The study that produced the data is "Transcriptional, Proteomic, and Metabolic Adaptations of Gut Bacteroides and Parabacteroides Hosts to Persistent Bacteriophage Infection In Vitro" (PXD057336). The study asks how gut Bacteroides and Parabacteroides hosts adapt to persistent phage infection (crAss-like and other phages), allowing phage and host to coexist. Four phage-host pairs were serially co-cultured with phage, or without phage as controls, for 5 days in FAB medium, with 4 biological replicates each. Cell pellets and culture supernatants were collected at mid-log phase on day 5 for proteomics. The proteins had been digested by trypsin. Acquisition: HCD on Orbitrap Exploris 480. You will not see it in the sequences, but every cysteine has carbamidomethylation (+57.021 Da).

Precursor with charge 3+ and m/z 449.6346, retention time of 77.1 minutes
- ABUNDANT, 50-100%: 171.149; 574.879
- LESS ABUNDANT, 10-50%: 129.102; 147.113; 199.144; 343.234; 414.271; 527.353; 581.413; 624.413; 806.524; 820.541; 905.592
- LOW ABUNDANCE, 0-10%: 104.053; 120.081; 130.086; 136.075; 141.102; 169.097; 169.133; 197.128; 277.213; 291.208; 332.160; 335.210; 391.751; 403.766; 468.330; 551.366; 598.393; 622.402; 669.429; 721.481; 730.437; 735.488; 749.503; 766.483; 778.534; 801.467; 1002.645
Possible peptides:
* VVLRLPAALAPVK [99%]
Mods: none
Chemical formula: C64H115N17O14
Calculated mass: 1345.8809 Da
Precursor error: +0.8 ppm
Share of listed intensity explained: 80%
Cleavages seen: 11 of 12
Protein match: Glycine--tRNA ligase (glyQS, A0A139KUN0)
Organism: Bacteroides intestinalis
Observed mass: 1345.882 Da
Matched peaks: [(129.102, "y1-H2O+"), (130.086, "y1-NH3+"), (141.102, "int PA-CO"), (147.113, "y1+"), (169.097, "int PA"), (169.133, "int PV-CO"), (171.149, "a2+"), (197.128, "int PV"), (199.144, "b2+"), (291.208, "b5++"), (343.234, "y3+"), (414.271, "y4+"), (468.330, "b4+"), (527.353, "y5+"), (551.366, "b11++"), (574.879, "y11++"), (581.413, "b5+"), (598.393, "y6+"), (624.413, "y12++"), (669.429, "y7+"), (749.503, "b7+"), (766.483, "y8+"), (820.541, "b8+")]